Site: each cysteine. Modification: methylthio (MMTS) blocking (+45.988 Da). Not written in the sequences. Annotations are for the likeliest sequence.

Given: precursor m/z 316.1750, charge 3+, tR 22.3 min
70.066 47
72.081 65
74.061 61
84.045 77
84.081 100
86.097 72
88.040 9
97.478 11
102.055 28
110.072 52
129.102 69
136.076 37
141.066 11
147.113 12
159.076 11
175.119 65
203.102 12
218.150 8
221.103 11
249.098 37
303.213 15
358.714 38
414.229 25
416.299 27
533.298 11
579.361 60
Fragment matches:
imm K-17	84.081
imm E-18	84.045
imm L/I	86.097
y1	175.119
a1	74.061
y4	579.361
imm H	110.072
y5^2	358.714
imm Y	136.076
imm E	102.055
y3	416.299
y6-18^2	414.229
y2	303.213
a2	203.102
Sequences that fit:
1. TEHYLKR (0.99)
Modifications: none | Monoisotopic mass: 945.5032 Da | Cleavages seen: 5 of 6 | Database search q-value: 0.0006 | Protein: Origin recognition complex subunit 1 (ORC1, P54784) | Species: Saccharomyces cerevisiae | Observed mass: 945.503 Da

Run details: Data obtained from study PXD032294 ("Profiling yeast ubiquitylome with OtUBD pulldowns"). Taxon: Saccharomyces cerevisiae. Sample conditions: material: whole cell lysate, affinity pulldown eluate; medium: YPD; time: mid-exponential phase. Cleavage enzyme: trypsin. Recorded on Q Exactive.